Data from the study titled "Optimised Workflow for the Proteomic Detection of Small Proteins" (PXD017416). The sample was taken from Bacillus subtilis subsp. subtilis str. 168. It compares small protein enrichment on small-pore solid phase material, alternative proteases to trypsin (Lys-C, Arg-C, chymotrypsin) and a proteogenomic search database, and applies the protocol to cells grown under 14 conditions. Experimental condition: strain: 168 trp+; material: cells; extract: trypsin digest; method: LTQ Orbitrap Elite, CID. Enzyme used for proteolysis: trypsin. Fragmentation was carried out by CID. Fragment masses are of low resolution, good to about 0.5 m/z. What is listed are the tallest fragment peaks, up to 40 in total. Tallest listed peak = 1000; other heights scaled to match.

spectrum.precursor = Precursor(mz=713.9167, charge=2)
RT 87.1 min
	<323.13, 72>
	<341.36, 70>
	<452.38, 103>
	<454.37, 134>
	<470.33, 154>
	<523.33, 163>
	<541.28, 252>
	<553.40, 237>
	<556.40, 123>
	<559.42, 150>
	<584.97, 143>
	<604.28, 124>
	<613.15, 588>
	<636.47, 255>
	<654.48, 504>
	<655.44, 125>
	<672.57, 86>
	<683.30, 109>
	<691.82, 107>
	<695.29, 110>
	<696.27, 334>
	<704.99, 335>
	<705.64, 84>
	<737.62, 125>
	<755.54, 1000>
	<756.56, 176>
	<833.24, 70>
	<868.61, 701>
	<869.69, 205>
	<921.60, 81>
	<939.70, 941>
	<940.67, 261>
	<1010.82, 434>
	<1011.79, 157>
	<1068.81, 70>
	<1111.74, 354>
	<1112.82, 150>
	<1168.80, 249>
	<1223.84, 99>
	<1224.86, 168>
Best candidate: TTLTAAITTVLH[Carbamidomethyl]K
Probability: 70%
Close rivals: TTLTAAITTVLHK[Carbamidomethyl], probability 5%
The site of the modification is ambiguous.
Fragment assignments (top candidate):
	<323.13, 72> = y2-H2O+
	<341.36, 70> = y2+
	<452.38, 103> = none
	<454.37, 134> = y3+
	<470.33, 154> = b5-H2O+
	<523.33, 163> = none
	<541.28, 252> = none
	<553.40, 237> = y4+
	<556.40, 123> = y10++
	<559.42, 150> = b6+
	<584.97, 143> = none
	<604.28, 124> = none
	<613.15, 588> = y11++
	<636.47, 255> = y5-H2O+
	<654.48, 504> = y5+
	<655.44, 125> = y5+ isotope
	<672.57, 86> = b7+
	<683.30, 109> = none
	<691.82, 107> = none
	<695.29, 110> = none
	<696.27, 334> = none
	<704.99, 335> = precursor-H2O++
	<705.64, 84> = none
	<737.62, 125> = none
	<755.54, 1000> = y6+
	<756.56, 176> = y6+ isotope
	<833.24, 70> = none
	<868.61, 701> = y7+
	<869.69, 205> = y7+ isotope
	<921.60, 81> = y8-H2O+
	<939.70, 941> = y8+
	<940.67, 261> = y8+ isotope
	<1010.82, 434> = y9+
	<1011.79, 157> = y9+ isotope
	<1068.81, 70> = b11-H2O+
	<1111.74, 354> = y10+
	<1112.82, 150> = y10+ isotope
	<1168.80, 249> = none
	<1223.84, 99> = none
	<1224.86, 168> = y11+